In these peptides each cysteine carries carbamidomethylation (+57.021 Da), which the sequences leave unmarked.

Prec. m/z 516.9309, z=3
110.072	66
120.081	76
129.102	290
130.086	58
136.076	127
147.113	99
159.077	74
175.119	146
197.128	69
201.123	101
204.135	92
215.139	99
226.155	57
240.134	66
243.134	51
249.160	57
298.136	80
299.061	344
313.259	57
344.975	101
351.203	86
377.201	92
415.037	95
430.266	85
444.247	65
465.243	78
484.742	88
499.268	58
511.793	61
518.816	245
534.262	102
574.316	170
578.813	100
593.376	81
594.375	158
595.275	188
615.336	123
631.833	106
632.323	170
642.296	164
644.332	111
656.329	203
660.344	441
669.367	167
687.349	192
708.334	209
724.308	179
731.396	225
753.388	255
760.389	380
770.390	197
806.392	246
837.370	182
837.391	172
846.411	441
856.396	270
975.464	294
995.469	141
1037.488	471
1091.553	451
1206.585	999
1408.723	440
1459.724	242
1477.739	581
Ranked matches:
#1 AGTIDVQRNENFGK (0.99)
Chemical formula: C65H105N21O23
Error: +1.1 ppm
Intensity explained: 40%
Bonds covered: 9 of 13
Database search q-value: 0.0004
From protein: Aminotransferase class I/classII large domain-containing protein (CHLRE_17g734200v5, A8IW39)
Location: 32-45
Taxon: Chlamydomonas reinhardtii
Stretches of unproven order: G2-T3, V6-R8, N9-E10
Fragment annotation: y1 (147.113), y2 (204.135), y3 (351.203), y4 (465.243), y6 (708.334), y9 (1091.553), y10 (1206.585), y11++ (660.344), y13 (1477.739), y1-H2O (129.102), y1-NH3 (130.086), y7-H2O (846.411), y8-NH3 (975.464), y10-NH3++ (595.275), y13-H2O (1459.724), b10-NH3++ (534.262), imm. F (120.081)

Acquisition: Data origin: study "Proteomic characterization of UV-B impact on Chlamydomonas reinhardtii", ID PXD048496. The sample analysed here came from Chlamydomonas reinhardtii. Sample conditions: material: cells, membrane-enriched pellet; treatment: control (UV-B blocked); time: 16 h; medium: High Salt Medium. The protease used was trypsin. These spectra were measured on Q Exactive HF.